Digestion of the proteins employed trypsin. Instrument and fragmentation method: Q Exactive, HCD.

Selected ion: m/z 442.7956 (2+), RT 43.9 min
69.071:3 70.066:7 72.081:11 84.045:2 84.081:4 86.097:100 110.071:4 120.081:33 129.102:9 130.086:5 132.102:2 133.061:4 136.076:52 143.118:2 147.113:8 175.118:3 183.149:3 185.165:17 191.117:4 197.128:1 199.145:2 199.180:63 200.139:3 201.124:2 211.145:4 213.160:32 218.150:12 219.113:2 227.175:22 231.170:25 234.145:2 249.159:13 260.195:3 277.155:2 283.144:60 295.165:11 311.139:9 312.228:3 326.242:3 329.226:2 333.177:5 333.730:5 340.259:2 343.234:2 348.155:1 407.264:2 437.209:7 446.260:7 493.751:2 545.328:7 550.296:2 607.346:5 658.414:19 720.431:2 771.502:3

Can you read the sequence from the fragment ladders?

The precursor, m/z 442.7956 with charge state 2+, has neutral mass 883.577 Da.

For the y series, read from the C-terminus and start from water plus a proton (19.018):
y1 147.113: +128.095 = K
y2 218.150: +71.037 = A
y3 333.177: +115.027 = D
y4 446.260: +113.083 = L/I
y5 545.328: +99.068 = V
y6 658.414: +113.086 = L/I
y7 771.502: +113.088 = L/I
What is left from the last y ion to MH+: 113.08 = L/I

The b ladder begins at 1.007 (a proton) and is read from the N-terminus:
b2 227.175: +226.168 = a gap consistent with L/I + L/I
b3 340.259: +113.084 = L/I

The peptide assignment is IILVLDAK, for which the calculated mass is 883.574 Da. The steps do not tell L from I, so the letters chosen there are not shown by the ladders.

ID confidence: very high
Identified fragments: [(147.113, "y1+"), (218.150, "y2+"), (333.177, "y3+"), (446.260, "y4+"), (545.328, "y5+"), (658.414, "y6+"), (771.502, "y7+"), (227.175, "b2+"), (340.259, "b3+"), (129.102, "y1-H2O+"), (130.086, "y1-NH3+"), (200.139, "y2-H2O+"), (201.124, "y2-NH3+"), (199.180, "a2+"), (185.165, "internal LV-CO"), (213.160, "internal LV"), (326.242, "internal ILV"), (72.081, "Imm-V"), (84.081, "Imm-K-NH3"), (86.097, "Imm-L/I")]